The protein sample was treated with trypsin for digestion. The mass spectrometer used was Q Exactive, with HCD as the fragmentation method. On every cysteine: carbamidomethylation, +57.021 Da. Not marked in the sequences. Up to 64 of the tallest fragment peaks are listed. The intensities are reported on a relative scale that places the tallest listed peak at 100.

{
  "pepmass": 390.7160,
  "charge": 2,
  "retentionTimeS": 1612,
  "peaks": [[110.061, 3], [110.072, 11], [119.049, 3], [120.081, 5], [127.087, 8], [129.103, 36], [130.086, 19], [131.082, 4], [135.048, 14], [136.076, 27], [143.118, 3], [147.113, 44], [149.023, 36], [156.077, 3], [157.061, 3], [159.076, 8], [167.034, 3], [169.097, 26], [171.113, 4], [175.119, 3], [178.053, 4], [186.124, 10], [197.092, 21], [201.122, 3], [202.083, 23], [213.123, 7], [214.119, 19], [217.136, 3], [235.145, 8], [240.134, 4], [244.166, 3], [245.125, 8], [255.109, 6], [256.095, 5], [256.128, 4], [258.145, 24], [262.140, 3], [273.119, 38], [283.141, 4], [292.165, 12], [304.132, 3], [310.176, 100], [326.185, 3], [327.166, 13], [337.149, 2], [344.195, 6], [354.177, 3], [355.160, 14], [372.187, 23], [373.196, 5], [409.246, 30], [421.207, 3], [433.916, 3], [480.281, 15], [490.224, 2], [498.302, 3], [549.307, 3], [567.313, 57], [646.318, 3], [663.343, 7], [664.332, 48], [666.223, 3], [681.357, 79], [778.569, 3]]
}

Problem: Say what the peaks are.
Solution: 147.113 = y1, 310.176 = y2, 409.246 = y3, 480.281 = y4, 567.313 = y5, 681.357 = y6, 214.119 = b2, 372.187 = b4, 129.103 = y1-H2O, 130.086 = y1-NH3, 292.165 = y2-H2O, 549.307 = y5-H2O, 663.343 = y6-H2O, 664.332 = y6-NH3, 197.092 = b2-NH3, 283.141 = b3-H2O, 354.177 = b4-H2O, 355.160 = b4-NH3, 186.124 = a2, 344.195 = a4, 131.082 = internal SA-CO, 143.118 = internal AV-CO, 159.076 = internal SA, 171.113 = internal AV, 202.083 = internal NS, 240.134 = internal SAV-H2O, 255.109 = internal NSA-H2O, 258.145 = internal SAV, 273.119 = internal NSA, 421.207 = internal SAVY, 136.076 = imm Y

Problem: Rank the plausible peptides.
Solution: VNSAVYK
Confidence: high

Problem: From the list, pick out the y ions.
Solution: y1, y2, y3, y4, y5 and y6.

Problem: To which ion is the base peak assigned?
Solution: Assignment for m/z 310.176: y2, i.e. the last 2 residues (YK), charge 1+.